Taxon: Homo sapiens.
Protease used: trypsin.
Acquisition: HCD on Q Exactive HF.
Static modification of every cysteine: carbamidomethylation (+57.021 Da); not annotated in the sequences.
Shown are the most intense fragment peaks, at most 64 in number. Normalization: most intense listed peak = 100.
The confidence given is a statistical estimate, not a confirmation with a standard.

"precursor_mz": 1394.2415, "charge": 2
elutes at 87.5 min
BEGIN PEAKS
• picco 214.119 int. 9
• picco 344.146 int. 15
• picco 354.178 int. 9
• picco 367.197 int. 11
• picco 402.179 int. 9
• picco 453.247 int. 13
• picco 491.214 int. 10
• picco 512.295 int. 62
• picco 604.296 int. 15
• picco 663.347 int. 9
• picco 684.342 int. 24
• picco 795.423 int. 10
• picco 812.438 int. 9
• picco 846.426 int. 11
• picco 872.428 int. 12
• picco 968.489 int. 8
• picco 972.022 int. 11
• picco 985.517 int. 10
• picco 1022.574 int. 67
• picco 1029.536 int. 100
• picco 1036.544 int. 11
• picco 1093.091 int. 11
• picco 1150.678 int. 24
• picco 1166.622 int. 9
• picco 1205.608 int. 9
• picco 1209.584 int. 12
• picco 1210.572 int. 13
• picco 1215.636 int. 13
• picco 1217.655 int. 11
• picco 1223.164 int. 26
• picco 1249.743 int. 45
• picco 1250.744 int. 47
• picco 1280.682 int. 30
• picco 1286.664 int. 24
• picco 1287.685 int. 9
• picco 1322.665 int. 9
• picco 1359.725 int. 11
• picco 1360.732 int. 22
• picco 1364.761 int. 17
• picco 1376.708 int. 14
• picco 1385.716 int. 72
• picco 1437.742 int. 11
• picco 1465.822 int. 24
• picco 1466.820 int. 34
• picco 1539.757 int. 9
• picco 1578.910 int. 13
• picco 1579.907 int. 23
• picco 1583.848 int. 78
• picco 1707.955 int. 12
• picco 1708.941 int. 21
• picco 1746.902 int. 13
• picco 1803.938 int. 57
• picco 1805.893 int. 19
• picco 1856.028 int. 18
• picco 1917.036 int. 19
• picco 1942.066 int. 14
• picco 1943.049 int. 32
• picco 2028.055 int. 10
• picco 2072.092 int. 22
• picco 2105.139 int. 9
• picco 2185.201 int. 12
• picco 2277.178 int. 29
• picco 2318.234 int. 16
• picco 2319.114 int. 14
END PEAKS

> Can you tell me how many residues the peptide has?
Its length is 24 residues.

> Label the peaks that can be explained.
y4 512.30, y6 +GD 684.34, y7 +K 812.44, y9 +PL 1022.57, y10 +K 1150.68, y11 +V 1249.74, y12 +D 1364.76, y13 +T 1465.82, y14 +I 1578.91, y15 +E 1707.96, y17 +SF 1942.07, b3 +LDD 344.15, b5 +LF 604.30, b7 +LE 846.43, b10 +SFE 1209.58, b11 +I 1322.67, y7-NH3 795.42, prec-NH3^2 1385.72, internal DDLF 491.21, y11 13C 1250.74, y13 13C 1466.82, y14 13C 1579.91

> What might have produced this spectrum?
#1 LDDLFLESFEITDVKPLKGDHLSR (0.98)

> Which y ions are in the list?
y4, y6, y7, y9, y10, y11, y12, y13, y14, y15 and y17.